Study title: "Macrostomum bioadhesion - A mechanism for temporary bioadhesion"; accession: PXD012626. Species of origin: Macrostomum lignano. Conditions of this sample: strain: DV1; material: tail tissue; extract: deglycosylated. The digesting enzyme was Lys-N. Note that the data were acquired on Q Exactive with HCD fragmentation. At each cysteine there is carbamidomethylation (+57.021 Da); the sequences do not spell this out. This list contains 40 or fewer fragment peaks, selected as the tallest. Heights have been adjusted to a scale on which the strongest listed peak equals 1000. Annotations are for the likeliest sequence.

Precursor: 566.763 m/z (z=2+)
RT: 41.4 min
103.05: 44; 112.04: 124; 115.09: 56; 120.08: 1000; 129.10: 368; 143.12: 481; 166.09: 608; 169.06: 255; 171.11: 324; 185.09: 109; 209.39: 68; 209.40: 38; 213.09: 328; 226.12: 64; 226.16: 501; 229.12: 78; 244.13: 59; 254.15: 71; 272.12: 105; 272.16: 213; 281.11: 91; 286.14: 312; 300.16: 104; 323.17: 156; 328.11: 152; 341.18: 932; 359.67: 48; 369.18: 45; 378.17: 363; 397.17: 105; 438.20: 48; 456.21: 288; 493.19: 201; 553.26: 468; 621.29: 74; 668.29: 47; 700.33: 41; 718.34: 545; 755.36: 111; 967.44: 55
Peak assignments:
166.09 → y1
281.11 → y2
378.17 → y3
493.19 → y4
621.29 → y5
718.34 → y6
359.67 → y6 2+
300.16 → b3
755.36 → b7
967.44 → b9
700.33 → y6-H2O
169.06 → b2-H2O
397.17 → b4-H2O
369.18 → b7-H2O 2+
272.16 → a3
143.12 → int. GL-CO
171.11 → int. GL
185.09 → int. DP-CO
213.09 → int. DP
226.16 → int. PK
229.12 → int. LD
244.13 → int. KD
286.14 → int. GLD
328.11 → int. DPD
341.18 → int. DPK
456.21 → int. DPKD
553.26 → int. PKDPD
120.08 → imm. F
Top candidate: (+42.01)-SGLDPKDPDF (very strong)
Chemical formula: C50H73N11O19; Calculated mass: 1131.5084 Da; Intensity explained: 87%; Bonds covered: 7 of 9; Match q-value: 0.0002; Precursor neutral mass: 1131.511 Da; Residues the ladder does not order: S1-L3